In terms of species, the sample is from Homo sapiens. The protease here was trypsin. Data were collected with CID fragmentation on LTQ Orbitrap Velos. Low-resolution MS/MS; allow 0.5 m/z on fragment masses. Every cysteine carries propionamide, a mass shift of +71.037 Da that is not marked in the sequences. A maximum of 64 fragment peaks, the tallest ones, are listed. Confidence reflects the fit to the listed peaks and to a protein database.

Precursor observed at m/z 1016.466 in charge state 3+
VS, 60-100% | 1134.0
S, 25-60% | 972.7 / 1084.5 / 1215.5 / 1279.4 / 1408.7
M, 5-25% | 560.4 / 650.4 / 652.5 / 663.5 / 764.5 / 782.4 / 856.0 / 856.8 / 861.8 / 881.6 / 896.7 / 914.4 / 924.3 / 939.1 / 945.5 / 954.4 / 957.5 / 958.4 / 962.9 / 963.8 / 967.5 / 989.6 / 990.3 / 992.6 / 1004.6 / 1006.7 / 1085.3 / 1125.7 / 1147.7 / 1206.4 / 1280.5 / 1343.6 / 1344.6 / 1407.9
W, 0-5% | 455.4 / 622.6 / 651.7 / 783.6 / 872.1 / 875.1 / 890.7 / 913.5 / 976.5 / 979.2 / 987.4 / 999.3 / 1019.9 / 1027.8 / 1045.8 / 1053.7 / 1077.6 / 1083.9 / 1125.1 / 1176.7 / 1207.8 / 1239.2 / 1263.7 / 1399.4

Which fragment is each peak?
b6 = 652.5, y7 = 782.4, y7 isotope = 783.6, b15++ = 856.0, y8 = 881.6, b16++ = 913.5, b24+++ = 939.1, b17++ = 962.9, b25+++ = 972.7, b9 = 1006.7, b11 = 1176.7, b21-H2O++ or b21-NH3++ = 1206.4, b21++ = 1215.5, b22++ = 1279.4, b23++ = 1343.6, b24++ = 1407.9

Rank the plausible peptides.
IADNHTPKELGM(ox)EEEDVIEVYQEQTGG [0.99]

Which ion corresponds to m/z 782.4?
At m/z 782.4: y7, corresponding to the last 7 residues (YQEQTGG), charge 1+.

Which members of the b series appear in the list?
b6, b9, b11, b15, b16, b17, b21, b22, b23, b24 and b25.

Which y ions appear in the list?
y7 and y8.